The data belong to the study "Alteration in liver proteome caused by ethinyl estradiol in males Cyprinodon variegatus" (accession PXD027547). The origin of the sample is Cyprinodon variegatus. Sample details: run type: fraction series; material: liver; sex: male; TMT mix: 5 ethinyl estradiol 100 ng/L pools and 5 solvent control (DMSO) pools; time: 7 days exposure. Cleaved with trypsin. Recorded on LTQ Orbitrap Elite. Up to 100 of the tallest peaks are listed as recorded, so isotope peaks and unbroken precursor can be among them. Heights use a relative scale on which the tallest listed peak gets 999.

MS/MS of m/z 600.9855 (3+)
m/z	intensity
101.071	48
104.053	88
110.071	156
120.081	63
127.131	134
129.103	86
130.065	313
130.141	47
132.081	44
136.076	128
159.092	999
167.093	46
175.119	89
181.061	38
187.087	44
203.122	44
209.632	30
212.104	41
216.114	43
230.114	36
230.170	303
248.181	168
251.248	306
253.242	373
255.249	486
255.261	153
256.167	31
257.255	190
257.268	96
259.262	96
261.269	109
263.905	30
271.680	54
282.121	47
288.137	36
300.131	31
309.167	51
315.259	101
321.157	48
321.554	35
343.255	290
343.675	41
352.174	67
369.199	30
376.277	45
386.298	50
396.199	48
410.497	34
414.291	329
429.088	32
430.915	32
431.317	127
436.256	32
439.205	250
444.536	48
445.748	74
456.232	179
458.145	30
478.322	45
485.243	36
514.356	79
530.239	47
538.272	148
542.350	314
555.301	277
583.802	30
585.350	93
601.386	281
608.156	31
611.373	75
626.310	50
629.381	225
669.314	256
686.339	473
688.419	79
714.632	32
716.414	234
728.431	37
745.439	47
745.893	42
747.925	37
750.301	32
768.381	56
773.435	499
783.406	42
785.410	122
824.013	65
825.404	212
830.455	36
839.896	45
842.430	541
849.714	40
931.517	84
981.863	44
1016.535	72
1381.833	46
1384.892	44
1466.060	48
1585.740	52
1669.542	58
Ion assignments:
175.119 y(1) +R
369.199 y(2) +H[Carbamidomethyl]
456.232 y(3) +S
555.301 y(4) +V
686.339 y(5) +M
343.675 y(5)^2
785.410 y(6) +V
842.430 y(7) +G
343.255 b(1) +[TMT6plex]-L
414.291 b(2) +A
542.350 b(3) +Q
629.381 b(4) +S
716.414 b(5) +S
773.435 b(6) +G
1016.535 b(8) +WG
352.174 y(2)-17
439.205 y(3)-17
538.272 y(4)-17
669.314 y(5)-17
768.381 y(6)-17
825.404 y(7)-17
611.373 b(4)-18
315.259 a(1)
386.298 a(2)
514.356 a(3)
601.386 a(4)
688.419 a(5)
745.439 a(6)
282.121 int. SH[Carbamidomethyl]
288.137 int. GVM
101.071 immonium Q
104.053 immonium M
110.071 immonium H
159.092 immonium W
230.170 whole tag
127.131 reporter
130.141 reporter
Interpretation: [TMT6plex]-LAQSSGWGVMVSH[Carbamidomethyl]R [0.90]
Modifications: a TMT 6/10/11-plex tag on the N-terminus and carbamidomethylation on H13
Elemental formula: C75[13C]4H126N23[15N]O22S
Theoretical neutral mass: 1799.9304 Da
Precursor error: +2.4 ppm
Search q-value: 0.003
Observed mass: 1799.935 Da
Order not fixed by the main ion series: none